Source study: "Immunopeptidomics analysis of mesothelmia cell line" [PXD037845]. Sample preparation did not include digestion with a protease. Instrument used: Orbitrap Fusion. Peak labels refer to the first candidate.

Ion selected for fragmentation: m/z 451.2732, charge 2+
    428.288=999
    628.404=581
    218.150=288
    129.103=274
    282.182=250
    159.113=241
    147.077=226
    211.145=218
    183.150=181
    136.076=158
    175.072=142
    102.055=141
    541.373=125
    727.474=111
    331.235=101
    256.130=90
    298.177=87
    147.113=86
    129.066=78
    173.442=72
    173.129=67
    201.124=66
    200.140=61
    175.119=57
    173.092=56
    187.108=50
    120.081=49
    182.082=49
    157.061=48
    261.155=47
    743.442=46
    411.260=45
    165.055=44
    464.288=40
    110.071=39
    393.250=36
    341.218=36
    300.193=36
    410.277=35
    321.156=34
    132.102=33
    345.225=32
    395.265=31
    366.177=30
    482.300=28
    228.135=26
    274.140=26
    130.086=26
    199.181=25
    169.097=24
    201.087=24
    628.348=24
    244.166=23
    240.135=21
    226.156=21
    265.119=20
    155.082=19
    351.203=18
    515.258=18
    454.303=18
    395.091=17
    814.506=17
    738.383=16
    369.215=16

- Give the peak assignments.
  147.11 is y1, 218.15 is y2, 331.24 is y3, 428.29 is y4, 541.37 is y5, 628.40 is y6, 727.47 is y7, 814.51 is y8, 175.07 is b2, 274.14 is b3, 129.10 is y1-H2O, 130.09 is y1-NH3, 200.14 is y2-H2O, 201.12 is y2-NH3, 410.28 is y4-H2O, 411.26 is y4-NH3, 157.06 is b2-H2O, 256.13 is b3-H2O, 147.08 is a2, 159.11 is internal-SV-CO, 169.10 is internal-SV-H2O, 183.15 is internal-LP-CO, 187.11 is internal-SV, 211.15 is internal-LP, 282.18 is internal-PLA, 298.18 is internal-SLP, 300.19 is internal-VSL, 395.27 is internal-LPLA

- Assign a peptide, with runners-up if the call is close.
  SSVSLPLAK
Estimated confidence: confident

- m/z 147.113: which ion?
  The identity of the m/z 147.113 peak is y1: the last residue (K), charge 1+.